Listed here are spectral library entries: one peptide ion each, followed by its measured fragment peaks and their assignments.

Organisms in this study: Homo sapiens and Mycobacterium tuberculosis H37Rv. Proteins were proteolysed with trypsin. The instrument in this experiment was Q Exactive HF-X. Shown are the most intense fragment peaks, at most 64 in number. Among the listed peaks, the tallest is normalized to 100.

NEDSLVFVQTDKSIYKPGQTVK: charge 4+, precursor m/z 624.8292
101.071 (11.3) = imm(Q), 102.055 (16.0) = imm(E)
110.071 (10.6), 120.081 (29.9) = imm(F)
129.102 (48.5) = y(1)-H2O, 130.086 (12.2) = y(1)-NH3
136.076 (20.2) = imm(Y), 147.113 (19.3) = y(1)
156.076 (7.1), 159.091 (12.2)
171.076 (8.6), 173.092 (9.0)
173.128 (16.2), 175.119 (19.8)
185.055 (8.6), 185.165 (22.4)
199.071 (12.1), 199.180 (50.8)
201.123 (17.1), 203.066 (7.1)
213.159 (19.5), 216.098 (33.9) = a(2)
219.149 (22.0), 226.082 (12.1) = b(2)-H2O
227.175 (43.3), 242.113 (7.5)
244.092 (18.3) = b(2), 244.165 (8.0)
247.143 (19.4), 298.139 (18.8) = internal DSL-H2O
315.185 (8.5) = y(6)(2+), 316.150 (14.9) = internal DSL
337.150 (22.7), 427.181 (7.8)
513.769 (22.8), 521.779 (32.2)
613.668 (9.6) = y(16)(3+), 614.006 (11.9) = y(16)(3+) iso1
628.303 (19.7), 629.360 (54.5) = y(6)
646.693 (10.5) = y(17)(3+), 685.817 (34.8)
710.378 (19.2), 718.345 (10.3)
719.349 (10.8), 732.905 (12.6) = y(13)(2+)
757.451 (9.8) = y(7), 764.890 (10.9)
767.349 (98.4), 787.930 (10.5) = y(14)-H2O(2+)
788.425 (19.7) = y(14)-NH3(2+), 796.936 (22.6) = y(14)(2+)
823.890 (100.0), 846.468 (27.7) = y(15)(2+)
880.433 (14.8), 904.445 (8.8) = b(8)
905.450 (16.0), 920.002 (37.3) = y(16)(2+)
920.507 (52.7) = y(8), 969.538 (11.7) = y(17)(2+)
970.037 (19.0) = y(17)(2+) iso1, 1036.489 (16.7)
1042.553 (13.6), 1120.635 (10.1) = y(10)
Probability: 0.99